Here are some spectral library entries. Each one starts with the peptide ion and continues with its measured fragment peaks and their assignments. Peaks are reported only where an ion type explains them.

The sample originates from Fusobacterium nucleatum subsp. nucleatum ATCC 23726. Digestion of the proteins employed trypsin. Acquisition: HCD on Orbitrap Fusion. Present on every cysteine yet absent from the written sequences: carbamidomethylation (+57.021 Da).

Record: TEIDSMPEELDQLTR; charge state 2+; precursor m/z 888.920
175.119	8 y1
203.103	18 a2
215.139	3 int(LT)
227.103	3 int(PE)
229.119	6 int(ID)
231.098	36 b2
243.134	5 int(EI)
244.093	12 int(DQ)
298.140	9 int(IDS-H2O)
316.151	9 int(IDS)
344.182	4 b3
356.146	4 int(PEE)
357.177	4 int(LDQ)
517.310	23 y4
550.783	3 y9++
551.285	4 y9++ iso1
584.259	4 int(PEELD)
632.338	6 y5
745.422	8 y6
874.464	8 y7
1003.507	5 y8
1083.539	4 y9-NH3
1100.558	100 y9
1231.600	8 y10
1318.632	12 y11
1433.658	10 y12
P(correct): 0.99

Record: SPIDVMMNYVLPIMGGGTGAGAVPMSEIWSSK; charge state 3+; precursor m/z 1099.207
183.150	21 int(PI-CO)
185.165	11 int(VL-CO)
186.088	7 int(GAG)
211.145	18 int(PI)
213.160	8 int(VL)
229.101	5 int(PM)
234.145	8 y2
316.133	6 int(PMS)
321.178	14 y3
326.172	13 int(PID)
342.185	6 int(PIM)
413.205	16 b4
425.241	10 int(PIDV)
445.177	20 int(PMSE)
484.278	5 a5
494.263	5 b5-H2O
507.258	35 y4
512.273	17 b5
556.281	7 int(PIDVM)
558.261	17 int(PMSEI)
620.343	15 y5
625.304	5 b6-H2O
643.315	12 b6
744.342	9 int(PMSEIW)
749.385	5 y6
774.356	7 b7
836.418	11 y7
871.375	7 b8-NH3
888.398	11 b8
1034.439	10 b9-NH3
1046.496	7 y9-H2O
1051.461	19 b9
1064.511	100 y9
1133.509	7 b10-NH3
1150.529	16 b10
1163.578	16 y10
1234.619	7 y11
1246.592	5 b11-NH3
1263.614	12 b11
1291.638	18 y12
1362.676	5 y13
1419.697	6 y14
P(correct): 0.99

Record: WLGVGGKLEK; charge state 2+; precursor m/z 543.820
129.102	78 y1-H2O
130.086	23 y1-NH3
147.113	46 y1
159.092	59 imm. W
243.147	16 int(GGK)
272.176	93 a2
300.172	15 b2
357.193	14 b3
631.379	38 y6
730.448	36 y7
787.469	100 y8
900.553	23 y9
P(correct): 0.99

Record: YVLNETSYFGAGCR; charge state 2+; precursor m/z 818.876
136.076	66 imm. Y
158.092	11 y1-NH3
175.119	12 y1
186.087	24 int(GAG)
200.140	12 int(LN-CO)
228.134	24 int(LN)
235.144	100 a2
244.093	14 int(NE)
263.139	55 b2
318.124	6 y2-NH3
339.167	5 int(LNE-H2O)
357.177	15 int(LNE)
375.145	6 y3-NH3
392.172	11 y3
463.209	7 y4
503.204	6 y5-NH3
520.230	32 y5
650.273	6 y6-NH3
667.299	41 y6
830.363	29 y7
917.394	52 y8
1000.435	5 y9-H2O
1018.442	64 y9
1129.473	8 y10-H2O
1147.485	33 y10
1244.508	9 y11-NH3
1261.528	45 y11
1357.589	7 y12-NH3
1374.611	38 y12
P(correct): 0.99

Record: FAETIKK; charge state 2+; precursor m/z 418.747
102.055	4 imm. E
120.081	100 imm. F
129.102	58 y1-H2O
130.086	16 y1-NH3
147.113	20 y1
173.092	2 int(AE-CO)
187.144	4 int(TI-CO)
191.118	25 a2
197.129	2 int(TI-H2O)
201.087	5 int(AE)
203.103	7 int(ET-CO)
213.087	5 int(ET-H2O)
215.139	2 int(TI)
219.113	9 b2
231.098	5 int(ET)
242.187	6 int(IK)
257.198	5 y2-H2O
275.208	16 y2
284.125	8 int(AET-H2O)
302.135	13 int(AET)
388.293	4 y3
489.340	6 y4
600.372	4 y5-H2O
618.383	7 y5
689.420	10 y6
P(correct): 0.99

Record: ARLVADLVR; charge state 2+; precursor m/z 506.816
112.087	6 imm. R-NH3
143.118	6 int(VA-CO)
158.093	10 y1-NH3
171.113	4 int(VA)
175.119	67 y1
185.165	8 int(LV-CO)
211.119	50 b2-NH3
213.160	5 int(LV)
228.146	11 b2
257.161	9 y2-NH3
274.188	5 y2
324.204	17 b3-NH3
387.272	60 y3
399.224	7 int(LVAD)
440.298	4 b4
462.786	9 y8-NH3++
471.299	5 y8++
502.299	6 y4
511.336	4 b5
573.337	29 y5
626.363	100 b6
672.405	28 y6
739.448	33 b7
785.489	37 y7
810.521	14 a8
838.516	10 b8
P(correct): 0.99